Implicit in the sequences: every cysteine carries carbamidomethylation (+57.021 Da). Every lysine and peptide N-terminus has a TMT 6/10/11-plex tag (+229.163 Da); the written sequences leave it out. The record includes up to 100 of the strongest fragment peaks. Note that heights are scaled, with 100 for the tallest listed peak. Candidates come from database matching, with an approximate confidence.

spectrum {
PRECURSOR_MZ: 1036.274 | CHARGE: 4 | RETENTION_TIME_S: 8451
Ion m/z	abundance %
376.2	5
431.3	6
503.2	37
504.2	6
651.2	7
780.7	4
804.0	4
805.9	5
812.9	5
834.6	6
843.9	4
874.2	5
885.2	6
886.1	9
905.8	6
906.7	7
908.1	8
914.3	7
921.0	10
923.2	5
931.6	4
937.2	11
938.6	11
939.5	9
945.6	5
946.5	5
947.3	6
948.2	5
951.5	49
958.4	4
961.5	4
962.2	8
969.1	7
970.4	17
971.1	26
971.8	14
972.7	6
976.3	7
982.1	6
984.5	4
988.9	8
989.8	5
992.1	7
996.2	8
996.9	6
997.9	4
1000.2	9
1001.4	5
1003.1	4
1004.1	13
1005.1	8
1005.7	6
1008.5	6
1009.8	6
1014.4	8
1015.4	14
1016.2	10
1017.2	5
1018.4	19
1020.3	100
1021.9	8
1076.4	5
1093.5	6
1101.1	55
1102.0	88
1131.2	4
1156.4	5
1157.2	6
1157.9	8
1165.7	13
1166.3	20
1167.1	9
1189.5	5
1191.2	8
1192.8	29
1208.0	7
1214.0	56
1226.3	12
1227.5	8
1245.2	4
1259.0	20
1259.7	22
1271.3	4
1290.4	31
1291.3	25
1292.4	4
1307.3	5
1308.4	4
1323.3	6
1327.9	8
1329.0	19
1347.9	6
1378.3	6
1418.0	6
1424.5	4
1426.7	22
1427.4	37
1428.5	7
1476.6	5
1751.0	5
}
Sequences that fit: {"TGDPNM[+15.9949]GDSAVPTHWEPYTTENSGYLEITKK": "confident"}
PTMs: oxidation on M6
Theoretical neutral mass: 4141.0559 Da
Matched intensity: 42%
Bond coverage: 11 of 30
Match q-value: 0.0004
From protein: Bile salt-activated lipase (CEL, P19835)
Position in protein: 494-524
What each peak is:
- 376.2: y1
- 503.2: b3
- 504.2: b3 iso1
- 834.6: y3
- 921.0: y12++
- 951.5: y20+++
- 971.1: b16++
- 971.8: y13++
- 1015.4: b8-H2O
- 1016.2: b8-H2O iso1
- 1101.1: b18++
- 1102.0: y15++
- 1166.3: y16++
- 1214.0: y28+++
- 1259.0: y17++
- 1290.4: b11
- 1291.3: b11 iso1
- 1327.9: y18++
- 1378.3: y19++
- 1426.7: y20++

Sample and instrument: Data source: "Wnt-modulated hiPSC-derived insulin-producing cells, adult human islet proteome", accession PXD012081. The sample was sourced from Homo sapiens. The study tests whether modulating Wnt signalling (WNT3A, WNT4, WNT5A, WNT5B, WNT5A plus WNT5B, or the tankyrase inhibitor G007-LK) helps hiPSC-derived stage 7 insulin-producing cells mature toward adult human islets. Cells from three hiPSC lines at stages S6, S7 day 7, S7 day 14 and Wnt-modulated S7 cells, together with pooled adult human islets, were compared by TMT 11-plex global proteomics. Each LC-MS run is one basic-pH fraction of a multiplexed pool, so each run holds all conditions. Experimental condition: run type: fraction series; material: hiPSC-derived pancreatic endocrine cells and adult pancreatic islets (mixed in TMT pool); extract: basic pH reversed-phase peptide fraction. The proteins were cleaved with trypsin. Fragmentation was carried out by CID, with Orbitrap Fusion as the instrument. Expect fragment mass errors of up to 0.5 m/z.